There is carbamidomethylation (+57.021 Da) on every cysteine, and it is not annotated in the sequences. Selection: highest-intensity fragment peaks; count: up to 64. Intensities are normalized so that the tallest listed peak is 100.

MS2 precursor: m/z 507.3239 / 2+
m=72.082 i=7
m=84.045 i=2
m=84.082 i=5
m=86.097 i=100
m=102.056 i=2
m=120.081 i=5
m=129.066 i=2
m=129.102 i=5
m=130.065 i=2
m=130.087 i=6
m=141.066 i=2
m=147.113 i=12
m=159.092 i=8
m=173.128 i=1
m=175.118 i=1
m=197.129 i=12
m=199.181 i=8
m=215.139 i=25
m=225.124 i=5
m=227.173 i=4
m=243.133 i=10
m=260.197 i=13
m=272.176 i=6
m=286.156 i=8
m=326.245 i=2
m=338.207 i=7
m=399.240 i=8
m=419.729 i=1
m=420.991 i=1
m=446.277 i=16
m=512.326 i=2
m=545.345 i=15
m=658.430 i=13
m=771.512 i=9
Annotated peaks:
- y1 +K, 147.113
- y2 +I, 260.197
- y3 +W, 446.277
- y4 +V, 545.345
- y5 +L, 658.430
- y6 +L, 771.512
- b2 +EL, 243.133
- y1-H2O, 129.102
- y1-NH3, 130.087
- b2-H2O, 225.124
- b3-H2O, 338.207
- a1, 102.056
- a2, 215.139
- int LL-CO, 199.181
- int LL, 227.173
- int VW, 286.156
- int LLV, 326.245
- int LVW, 399.240
- int LLVW, 512.326
- immonium V, 72.082
- immonium E-H2O, 84.045
- immonium K-NH3, 84.082
- immonium L/I, 86.097
- immonium W, 159.092
Putative IDs:
1. ELLLVWIK: firm
Modifications: none
Formula: C51H84N10O11
Matched intensity: 89%
Bond coverage: 6 of 7
Taxon: Paracoccus denitrificans
Neutral mass: 1012.633 Da

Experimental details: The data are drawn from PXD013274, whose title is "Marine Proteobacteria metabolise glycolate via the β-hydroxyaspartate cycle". The specimen is from Paracoccus denitrificans PD1222. Recorded for this sample: strain: PD1222; material: cells; time: mid-exponential phase; extract: SDS lysate, tryptic peptides (SP3). Proteins were digested with trypsin. Instrument of acquisition: Q Exactive.